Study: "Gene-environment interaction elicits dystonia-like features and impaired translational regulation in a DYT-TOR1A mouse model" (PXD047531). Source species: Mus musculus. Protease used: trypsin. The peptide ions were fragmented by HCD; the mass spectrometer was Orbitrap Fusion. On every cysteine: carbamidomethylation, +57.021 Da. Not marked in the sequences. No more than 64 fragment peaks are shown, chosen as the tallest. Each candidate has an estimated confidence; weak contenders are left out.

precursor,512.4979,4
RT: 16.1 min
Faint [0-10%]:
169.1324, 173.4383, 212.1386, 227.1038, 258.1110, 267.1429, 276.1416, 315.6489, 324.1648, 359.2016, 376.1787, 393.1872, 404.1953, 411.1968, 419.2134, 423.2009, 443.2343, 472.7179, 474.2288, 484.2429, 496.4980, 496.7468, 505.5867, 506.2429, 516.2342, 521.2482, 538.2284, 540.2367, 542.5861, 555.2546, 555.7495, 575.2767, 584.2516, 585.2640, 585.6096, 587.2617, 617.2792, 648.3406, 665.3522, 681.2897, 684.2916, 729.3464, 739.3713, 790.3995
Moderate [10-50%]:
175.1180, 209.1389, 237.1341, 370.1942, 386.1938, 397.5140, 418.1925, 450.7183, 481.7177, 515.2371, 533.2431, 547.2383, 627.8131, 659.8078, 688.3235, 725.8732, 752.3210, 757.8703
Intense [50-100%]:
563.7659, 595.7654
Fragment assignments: 175.12 is y1+ | 212.14 is b2-CH4SO+ | 276.14 is b2+ | 315.65 is b5++ | 386.19 is y7-CH4SO++ | 397.51 is y10+++ | 404.20 is b3+ | 418.19 is y7++ | 443.23 is y4-CH4SO+ | 484.24 is internal KPEE | 496.50 is p-CH4SO++++ | 496.75 is p-CH4SO++++ isotope | 505.59 is y13+++ | 515.24 is b4-H2O+ | 533.24 is b4+ | 538.23 is y9-H2O++ | 547.24 is y9++ | 563.77 is y10-CH4SO++ | 587.26 is y10-NH3++ | 595.77 is y10++ | 627.81 is y11-CH4SO++ | 659.81 is y11++ | 684.29 is internal PEEGRD | 725.87 is y13-CH4SO++ | 729.35 is b6+ | 757.87 is y13++
Sequences that fit: {"M[Oxidation]KQEPVKPEEGRDM[Oxidation]ANR": "99%"}
Molecular formula: C82H139N27O30S2; Mass error: +0.1 ppm; Cleavages seen: 9 of 16; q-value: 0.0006; From protein: Transforming protein RhoA (Rhoa, Q9QUI0); Residues: 134-150; Taxon: Mus musculus; Observed mass: 2045.962 Da